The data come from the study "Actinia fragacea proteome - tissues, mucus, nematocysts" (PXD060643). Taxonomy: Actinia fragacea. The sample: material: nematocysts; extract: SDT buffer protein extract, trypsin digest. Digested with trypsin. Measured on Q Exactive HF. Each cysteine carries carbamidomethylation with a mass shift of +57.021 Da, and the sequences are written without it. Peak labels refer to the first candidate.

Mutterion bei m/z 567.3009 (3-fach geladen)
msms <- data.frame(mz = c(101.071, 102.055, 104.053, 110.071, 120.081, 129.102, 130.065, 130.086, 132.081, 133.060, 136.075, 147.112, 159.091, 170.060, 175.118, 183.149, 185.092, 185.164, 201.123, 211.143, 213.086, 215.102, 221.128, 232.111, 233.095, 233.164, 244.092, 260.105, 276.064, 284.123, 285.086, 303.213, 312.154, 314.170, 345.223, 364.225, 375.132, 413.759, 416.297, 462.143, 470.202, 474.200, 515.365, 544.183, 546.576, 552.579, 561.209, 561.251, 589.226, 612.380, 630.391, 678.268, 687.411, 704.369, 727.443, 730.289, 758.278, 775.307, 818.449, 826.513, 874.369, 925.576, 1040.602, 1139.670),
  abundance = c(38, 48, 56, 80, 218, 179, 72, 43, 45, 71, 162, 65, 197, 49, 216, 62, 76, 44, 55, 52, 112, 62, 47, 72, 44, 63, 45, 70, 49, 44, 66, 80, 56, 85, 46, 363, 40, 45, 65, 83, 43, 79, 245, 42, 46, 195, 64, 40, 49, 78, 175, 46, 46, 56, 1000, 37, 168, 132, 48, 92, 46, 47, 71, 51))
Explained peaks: W immonium = 159.091, y1 = 175.118, int(PD-CO) = 185.092, int(PD) = 213.086, int(VD) = 215.102, int(CV-CO) = 232.111, int(CV) = 260.105, int(DC) = 276.064, y2 = 303.213, int(VPD) = 312.154, int(VVD) = 314.170, y6²⁺ = 364.225, int(DCV) = 375.132, y7²⁺ = 413.759, y3 = 416.297, b3 = 462.143, int(DCVV) = 474.200, y4 = 515.365, b4 = 561.209, y5-H2O = 612.380, y5 = 630.391, y6 = 727.443, b6 = 775.307, y7 = 826.513, b7 = 874.369, y8 = 925.576, y9 = 1040.602, y10 = 1139.670
Sequence: WDCVVDVVPDVIKR (confidence 0.99)
Formula: C76H122N20O22S
Calculated mass: 1698.8763 Da
Matched intensity: 60%
Backbone bonds with an ion: 11 of 13
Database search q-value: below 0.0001
Protein match: Dynactin subunit 2-B-like (LOC116301145, A0A6P8IH23)
Residues: 318-331
Observed mass: 1698.881 Da